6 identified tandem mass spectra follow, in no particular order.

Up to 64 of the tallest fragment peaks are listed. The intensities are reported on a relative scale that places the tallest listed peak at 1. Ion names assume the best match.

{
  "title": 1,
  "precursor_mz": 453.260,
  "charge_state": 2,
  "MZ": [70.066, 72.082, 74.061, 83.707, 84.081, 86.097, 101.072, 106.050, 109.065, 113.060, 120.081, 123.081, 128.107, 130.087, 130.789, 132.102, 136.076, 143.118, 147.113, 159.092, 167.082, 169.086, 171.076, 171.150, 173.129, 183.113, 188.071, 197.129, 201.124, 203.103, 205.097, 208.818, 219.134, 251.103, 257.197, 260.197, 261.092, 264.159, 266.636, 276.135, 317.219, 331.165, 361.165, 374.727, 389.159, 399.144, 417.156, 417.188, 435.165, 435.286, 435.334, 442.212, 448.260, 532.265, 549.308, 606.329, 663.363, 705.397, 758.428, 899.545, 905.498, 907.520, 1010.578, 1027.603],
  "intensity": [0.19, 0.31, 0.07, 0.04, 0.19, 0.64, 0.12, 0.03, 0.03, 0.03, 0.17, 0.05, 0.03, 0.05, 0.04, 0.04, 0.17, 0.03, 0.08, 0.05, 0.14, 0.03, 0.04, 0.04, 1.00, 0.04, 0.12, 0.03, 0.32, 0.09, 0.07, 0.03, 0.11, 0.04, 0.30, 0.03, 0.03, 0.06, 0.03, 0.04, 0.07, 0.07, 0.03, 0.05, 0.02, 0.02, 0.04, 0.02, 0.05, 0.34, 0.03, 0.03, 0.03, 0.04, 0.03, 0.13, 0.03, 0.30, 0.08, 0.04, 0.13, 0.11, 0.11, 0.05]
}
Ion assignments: 147.113 y1 +K, 260.197 y2 +L, 317.219 y3 +G, 448.260 y4 +M, 549.308 y5 +T, 606.329 y6 +G, 705.397 y7 +V, 201.124 b2 +TV, 130.087 y1-NH3, 183.113 b2-H2O, 74.061 a1, 173.129 a2, 72.082 immonium V, 84.081 immonium K-NH3, 86.097 immonium L/I
Peptide call: TVVGTMGLK - secure, 99%

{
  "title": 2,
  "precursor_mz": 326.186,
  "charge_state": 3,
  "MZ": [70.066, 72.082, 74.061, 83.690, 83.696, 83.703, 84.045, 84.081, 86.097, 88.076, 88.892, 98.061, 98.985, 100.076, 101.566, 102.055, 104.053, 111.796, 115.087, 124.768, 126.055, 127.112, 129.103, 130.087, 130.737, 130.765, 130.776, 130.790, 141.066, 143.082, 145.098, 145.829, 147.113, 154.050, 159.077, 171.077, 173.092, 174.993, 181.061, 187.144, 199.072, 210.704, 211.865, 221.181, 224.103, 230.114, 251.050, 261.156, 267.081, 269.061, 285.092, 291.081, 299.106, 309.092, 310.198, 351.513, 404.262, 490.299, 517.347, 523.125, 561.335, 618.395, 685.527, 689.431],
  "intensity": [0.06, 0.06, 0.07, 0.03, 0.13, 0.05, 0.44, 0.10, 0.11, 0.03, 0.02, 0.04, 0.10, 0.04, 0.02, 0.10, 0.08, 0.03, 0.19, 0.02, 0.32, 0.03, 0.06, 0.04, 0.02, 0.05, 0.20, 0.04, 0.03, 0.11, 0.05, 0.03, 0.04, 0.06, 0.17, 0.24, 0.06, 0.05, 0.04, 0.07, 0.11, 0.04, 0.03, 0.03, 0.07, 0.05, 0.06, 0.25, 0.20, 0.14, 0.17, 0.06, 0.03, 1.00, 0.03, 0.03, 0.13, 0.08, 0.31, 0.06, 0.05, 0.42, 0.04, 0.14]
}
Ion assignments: 147.113 y1 +K, 74.061 y1++, 404.262 y3 +RT, 517.347 y4 +I, 618.395 y5 +T, 689.431 y6 +A, 129.103 y1-H2O, 130.087 y1-NH3, 199.072 b2-H2O, 102.055 a1, 230.114 internal SAA, 84.045 immonium E-H2O, 84.081 immonium K-NH3, 86.097 immonium L/I
Peptide call: ESAATIRTK - secure, 99%

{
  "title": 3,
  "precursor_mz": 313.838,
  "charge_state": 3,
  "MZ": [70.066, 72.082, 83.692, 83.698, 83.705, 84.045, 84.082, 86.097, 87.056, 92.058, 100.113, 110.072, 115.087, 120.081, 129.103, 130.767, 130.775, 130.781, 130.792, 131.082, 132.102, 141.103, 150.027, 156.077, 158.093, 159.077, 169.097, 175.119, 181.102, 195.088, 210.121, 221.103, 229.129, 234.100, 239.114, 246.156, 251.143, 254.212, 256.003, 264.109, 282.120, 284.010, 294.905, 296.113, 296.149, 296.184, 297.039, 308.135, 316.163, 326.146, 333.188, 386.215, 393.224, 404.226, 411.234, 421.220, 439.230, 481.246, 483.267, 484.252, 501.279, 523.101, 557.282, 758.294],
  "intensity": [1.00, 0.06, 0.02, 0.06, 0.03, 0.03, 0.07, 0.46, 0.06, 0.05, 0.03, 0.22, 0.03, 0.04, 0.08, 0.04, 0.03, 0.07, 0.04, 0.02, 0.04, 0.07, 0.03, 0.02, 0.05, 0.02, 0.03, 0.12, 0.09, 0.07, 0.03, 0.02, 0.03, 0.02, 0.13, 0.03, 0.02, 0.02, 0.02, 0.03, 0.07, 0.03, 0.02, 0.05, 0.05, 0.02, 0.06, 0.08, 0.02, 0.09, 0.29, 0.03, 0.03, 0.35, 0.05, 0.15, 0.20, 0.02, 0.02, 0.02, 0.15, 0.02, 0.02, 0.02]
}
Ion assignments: 175.119 y1 +R, 246.156 y2 +A, 333.188 y3 +S, 404.226 y4 +A, 501.279 y5 +P, 251.143 y5++, 239.114 b2 +HT, 326.146 b3 +S, 439.230 b4 +L, 158.093 y1-NH3, 229.129 y2-NH3, 316.163 y3-NH3, 386.215 y4-H2O, 483.267 y5-H2O, 484.252 y5-NH3, 221.103 b2-H2O, 308.135 b3-H2O, 421.220 b4-H2O, 411.234 a4, 131.082 internal AS-CO, 141.103 internal PA-CO, 159.077 internal AS, 169.097 internal PA, 70.066 immonium P, 86.097 immonium L/I, 110.072 immonium H
Peptide call: HTSLPASAR - secure, 99%

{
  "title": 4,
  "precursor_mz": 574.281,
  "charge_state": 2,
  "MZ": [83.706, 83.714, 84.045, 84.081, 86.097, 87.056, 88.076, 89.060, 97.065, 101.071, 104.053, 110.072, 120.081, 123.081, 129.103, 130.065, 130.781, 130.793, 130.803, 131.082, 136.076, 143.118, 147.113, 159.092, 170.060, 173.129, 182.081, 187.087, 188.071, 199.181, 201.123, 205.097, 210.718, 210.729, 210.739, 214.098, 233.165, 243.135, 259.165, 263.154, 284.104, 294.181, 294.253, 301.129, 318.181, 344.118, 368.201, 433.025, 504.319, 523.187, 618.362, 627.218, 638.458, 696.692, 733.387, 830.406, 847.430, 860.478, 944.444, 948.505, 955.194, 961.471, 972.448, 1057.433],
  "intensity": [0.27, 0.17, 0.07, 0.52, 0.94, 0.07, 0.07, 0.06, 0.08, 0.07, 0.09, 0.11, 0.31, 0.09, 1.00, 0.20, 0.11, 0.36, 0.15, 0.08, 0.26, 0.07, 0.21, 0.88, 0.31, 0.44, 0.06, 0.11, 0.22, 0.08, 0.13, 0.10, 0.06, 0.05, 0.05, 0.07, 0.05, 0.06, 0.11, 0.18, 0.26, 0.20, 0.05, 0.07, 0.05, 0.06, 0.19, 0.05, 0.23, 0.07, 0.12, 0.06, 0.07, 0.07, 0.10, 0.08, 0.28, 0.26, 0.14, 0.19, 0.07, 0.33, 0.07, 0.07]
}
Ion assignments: 147.113 y1 +K, 294.181 y2 +F, 504.319 y4 +PL, 618.362 y5 +N, 733.387 y6 +D, 847.430 y7 +N, 961.471 y8 +N, 301.129 b2 +WN, 129.103 y1-H2O, 830.406 y7-NH3, 944.444 y8-NH3, 284.104 b2-NH3, 627.218 b5-NH3, 344.118 internal NND, 84.081 immonium K-NH3, 86.097 immonium L/I, 87.056 immonium N, 120.081 immonium F, 159.092 immonium W
Peptide call: WNNDNPLFK - secure, 99%

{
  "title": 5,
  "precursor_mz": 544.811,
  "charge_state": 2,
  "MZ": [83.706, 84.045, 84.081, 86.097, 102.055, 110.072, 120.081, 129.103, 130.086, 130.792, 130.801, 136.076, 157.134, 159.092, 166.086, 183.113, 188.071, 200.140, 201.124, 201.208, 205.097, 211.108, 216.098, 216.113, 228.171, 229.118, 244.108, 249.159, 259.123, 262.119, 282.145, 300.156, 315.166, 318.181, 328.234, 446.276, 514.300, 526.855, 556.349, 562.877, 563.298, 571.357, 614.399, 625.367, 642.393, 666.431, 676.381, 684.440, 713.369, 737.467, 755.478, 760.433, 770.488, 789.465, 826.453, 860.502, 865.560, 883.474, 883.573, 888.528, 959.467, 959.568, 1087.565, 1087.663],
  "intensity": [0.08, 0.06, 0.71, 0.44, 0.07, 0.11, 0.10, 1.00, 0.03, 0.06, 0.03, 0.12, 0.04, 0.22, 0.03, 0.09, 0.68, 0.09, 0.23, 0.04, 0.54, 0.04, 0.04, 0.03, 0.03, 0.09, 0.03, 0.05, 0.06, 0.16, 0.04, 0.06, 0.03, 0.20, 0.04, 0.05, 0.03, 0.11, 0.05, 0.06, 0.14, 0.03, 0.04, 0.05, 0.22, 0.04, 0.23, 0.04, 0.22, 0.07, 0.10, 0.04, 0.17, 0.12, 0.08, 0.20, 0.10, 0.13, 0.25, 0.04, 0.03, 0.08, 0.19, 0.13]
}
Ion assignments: 563.298 y4, 676.381 y5 +I, 789.465 y6 +L, 860.502 y7 +A, 959.568 y8 +V, 229.118 b2 +EV, 300.156 b3 +A, 129.103 y1-H2O, 130.086 y1-NH3, 211.108 b2-H2O, 282.145 b3-H2O, 102.055 a1, 201.124 a2, 84.045 immonium E-H2O, 84.081 immonium K-NH3, 86.097 immonium L/I
Peptide call: EVALIMREK - secure, 99%

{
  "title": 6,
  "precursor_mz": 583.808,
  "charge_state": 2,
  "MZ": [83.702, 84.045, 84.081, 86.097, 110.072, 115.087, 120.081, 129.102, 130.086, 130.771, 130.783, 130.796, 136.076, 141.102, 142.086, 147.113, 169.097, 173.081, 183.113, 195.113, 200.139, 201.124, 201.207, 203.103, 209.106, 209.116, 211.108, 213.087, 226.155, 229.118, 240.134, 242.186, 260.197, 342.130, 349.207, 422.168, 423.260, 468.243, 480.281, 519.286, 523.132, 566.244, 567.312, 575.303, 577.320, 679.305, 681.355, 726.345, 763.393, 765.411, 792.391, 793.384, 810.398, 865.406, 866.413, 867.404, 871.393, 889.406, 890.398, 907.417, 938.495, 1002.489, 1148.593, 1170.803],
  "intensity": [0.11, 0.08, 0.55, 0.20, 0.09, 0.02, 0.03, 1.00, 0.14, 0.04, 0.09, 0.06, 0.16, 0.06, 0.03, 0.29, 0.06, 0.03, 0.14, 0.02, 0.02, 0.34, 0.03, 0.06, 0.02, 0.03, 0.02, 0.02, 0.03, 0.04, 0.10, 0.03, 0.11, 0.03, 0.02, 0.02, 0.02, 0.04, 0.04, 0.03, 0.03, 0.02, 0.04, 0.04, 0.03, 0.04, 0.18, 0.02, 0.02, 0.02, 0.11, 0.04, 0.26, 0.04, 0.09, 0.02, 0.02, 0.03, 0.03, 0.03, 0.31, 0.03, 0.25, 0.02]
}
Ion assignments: 147.113 y1 +K, 260.197 y2 +L, 423.260 y3 +Y, 480.281 y4 +G, 567.312 y5 +S, 681.355 y6 +N, 810.398 y7 +E, 938.495 y8 +K, 519.286 y9++ +V, 229.118 b2 +EV, 907.417 b8, 129.102 y1-H2O, 130.086 y1-NH3, 242.186 y2-H2O, 792.391 y7-H2O, 211.108 b2-H2O, 468.243 b4-H2O, 726.345 b7-H2O, 889.406 b8-H2O, 1002.489 b9-H2O, 201.124 a2, 422.168 internal NSGY, 84.045 immonium E-H2O, 84.081 immonium K-NH3, 86.097 immonium L/I, 136.076 immonium Y
Peptide call: EVKENSGYLK - secure, 99%

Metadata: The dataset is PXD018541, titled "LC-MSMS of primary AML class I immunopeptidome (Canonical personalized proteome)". Material from Homo sapiens was analysed. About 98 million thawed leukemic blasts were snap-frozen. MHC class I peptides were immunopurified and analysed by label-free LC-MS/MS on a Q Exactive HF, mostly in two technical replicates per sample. No protease was added before measurement. Tandem mass spectra were obtained on Q Exactive HF.